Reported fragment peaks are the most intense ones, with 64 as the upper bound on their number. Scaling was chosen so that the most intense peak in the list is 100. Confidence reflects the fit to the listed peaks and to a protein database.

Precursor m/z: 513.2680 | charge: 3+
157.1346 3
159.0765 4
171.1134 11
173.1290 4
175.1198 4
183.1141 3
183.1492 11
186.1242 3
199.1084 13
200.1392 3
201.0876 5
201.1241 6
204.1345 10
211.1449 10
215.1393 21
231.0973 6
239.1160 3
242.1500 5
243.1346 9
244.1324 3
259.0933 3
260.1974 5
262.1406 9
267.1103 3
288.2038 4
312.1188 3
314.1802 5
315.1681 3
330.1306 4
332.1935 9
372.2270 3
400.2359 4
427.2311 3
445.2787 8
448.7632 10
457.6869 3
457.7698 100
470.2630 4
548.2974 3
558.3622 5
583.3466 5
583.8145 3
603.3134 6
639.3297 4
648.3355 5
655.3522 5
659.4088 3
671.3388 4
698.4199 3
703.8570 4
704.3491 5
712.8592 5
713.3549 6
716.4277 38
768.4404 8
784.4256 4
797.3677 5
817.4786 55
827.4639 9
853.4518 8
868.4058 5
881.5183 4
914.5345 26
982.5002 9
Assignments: 262.1406 y2, 603.3134 y5, 853.4518 y7, 427.2311 y7^2+, 982.5002 y8, 548.2974 y9^2+, 583.8145 y10^2+, 648.3355 y11^2+, 712.8592 y12^2+, 243.1346 b2, 244.1324 y2-H2O, 639.3297 y11-H2O^2+, 703.8570 y12-H2O^2+, 704.3491 y12-NH3^2+, 215.1393 a2, 713.3549 y12^2+ isotope
Potential peptides:
- IEEAIEHINNLDK - 0.99
PTMs: none
Chemical formula: C66H108N18O24
Monoisotopic mass: 1536.7784 Da
Precursor error: +2.5 ppm
Matched intensity: 19%
Cleavages seen: 8 of 12
Order taken from the database: H7-I8, N9-L11, D12-K13

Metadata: Experimental condition: organism: Plasmodium falciparum; strain: NF54; extract: streptavidin pull-down of biotinylated proteins; method: nanoLC-MS/MS Orbitrap Exploris 480 DDA positive mode. Protease: trypsin. Note that fragmentation was by HCD.